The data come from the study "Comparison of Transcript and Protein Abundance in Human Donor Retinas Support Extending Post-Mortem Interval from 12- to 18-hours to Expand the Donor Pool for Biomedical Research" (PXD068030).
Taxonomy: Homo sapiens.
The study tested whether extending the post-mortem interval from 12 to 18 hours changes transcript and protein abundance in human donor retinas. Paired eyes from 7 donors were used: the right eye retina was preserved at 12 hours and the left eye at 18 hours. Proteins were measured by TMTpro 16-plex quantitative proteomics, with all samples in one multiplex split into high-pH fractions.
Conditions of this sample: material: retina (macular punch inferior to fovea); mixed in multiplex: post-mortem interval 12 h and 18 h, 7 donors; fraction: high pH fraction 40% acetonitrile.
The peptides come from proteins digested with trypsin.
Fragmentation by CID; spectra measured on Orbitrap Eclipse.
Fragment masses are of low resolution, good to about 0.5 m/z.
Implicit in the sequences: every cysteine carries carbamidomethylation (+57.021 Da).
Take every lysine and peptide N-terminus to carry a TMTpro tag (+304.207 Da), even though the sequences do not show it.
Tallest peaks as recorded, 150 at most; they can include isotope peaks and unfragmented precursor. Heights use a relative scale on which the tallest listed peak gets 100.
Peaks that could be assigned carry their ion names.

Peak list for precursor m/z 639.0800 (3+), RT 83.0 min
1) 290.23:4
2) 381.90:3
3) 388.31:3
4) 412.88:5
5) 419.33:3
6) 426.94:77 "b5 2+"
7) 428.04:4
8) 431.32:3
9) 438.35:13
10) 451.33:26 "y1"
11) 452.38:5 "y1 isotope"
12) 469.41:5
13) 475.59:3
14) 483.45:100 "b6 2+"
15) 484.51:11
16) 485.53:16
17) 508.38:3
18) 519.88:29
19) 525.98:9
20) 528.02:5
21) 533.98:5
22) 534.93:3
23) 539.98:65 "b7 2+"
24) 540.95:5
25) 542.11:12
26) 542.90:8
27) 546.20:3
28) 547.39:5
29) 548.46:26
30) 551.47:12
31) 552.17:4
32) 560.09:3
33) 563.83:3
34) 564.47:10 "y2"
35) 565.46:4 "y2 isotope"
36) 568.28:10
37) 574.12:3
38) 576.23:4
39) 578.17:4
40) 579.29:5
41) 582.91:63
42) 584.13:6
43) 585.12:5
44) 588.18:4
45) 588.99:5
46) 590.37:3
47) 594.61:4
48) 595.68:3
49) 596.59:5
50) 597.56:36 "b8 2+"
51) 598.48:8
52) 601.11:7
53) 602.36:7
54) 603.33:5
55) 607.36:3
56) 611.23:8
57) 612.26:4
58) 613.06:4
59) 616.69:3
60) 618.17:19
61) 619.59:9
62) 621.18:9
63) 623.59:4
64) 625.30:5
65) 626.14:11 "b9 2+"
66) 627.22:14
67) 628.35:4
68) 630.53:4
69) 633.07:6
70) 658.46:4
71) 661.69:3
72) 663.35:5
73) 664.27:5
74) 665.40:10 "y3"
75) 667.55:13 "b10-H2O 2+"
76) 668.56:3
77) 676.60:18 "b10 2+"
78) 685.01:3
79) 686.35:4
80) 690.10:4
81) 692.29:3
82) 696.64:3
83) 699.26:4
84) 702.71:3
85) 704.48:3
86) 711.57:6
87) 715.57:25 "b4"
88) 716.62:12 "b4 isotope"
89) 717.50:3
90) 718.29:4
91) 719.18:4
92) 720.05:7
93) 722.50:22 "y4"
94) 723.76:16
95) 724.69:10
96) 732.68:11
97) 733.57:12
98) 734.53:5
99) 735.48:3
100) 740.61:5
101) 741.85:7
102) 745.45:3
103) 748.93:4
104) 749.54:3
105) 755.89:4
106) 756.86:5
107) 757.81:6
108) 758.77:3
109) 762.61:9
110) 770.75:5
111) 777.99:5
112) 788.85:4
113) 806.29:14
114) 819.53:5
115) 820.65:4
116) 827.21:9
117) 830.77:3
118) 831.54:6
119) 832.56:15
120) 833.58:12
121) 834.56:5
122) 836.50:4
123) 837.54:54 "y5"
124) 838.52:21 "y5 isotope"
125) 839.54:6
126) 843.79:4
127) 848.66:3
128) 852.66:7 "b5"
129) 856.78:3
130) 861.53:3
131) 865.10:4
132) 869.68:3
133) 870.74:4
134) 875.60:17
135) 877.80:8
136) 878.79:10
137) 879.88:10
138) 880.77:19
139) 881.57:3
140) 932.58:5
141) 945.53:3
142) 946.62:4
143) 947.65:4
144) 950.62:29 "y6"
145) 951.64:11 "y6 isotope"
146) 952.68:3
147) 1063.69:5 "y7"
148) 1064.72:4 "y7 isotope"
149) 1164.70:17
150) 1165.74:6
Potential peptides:
* LAILHLIN(deam)GTIK 99%
PTMs: deamidation on N8
Chemical formula: C77[13C]14H157N17[15N]4O22
Intensity explained: 39%
Cleavages seen: 8 of 11
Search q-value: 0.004
Protein match: Protein virilizer homolog (VIRMA, Q69YN4)
Species: Homo sapiens
Precursor neutral mass: 1914.218 Da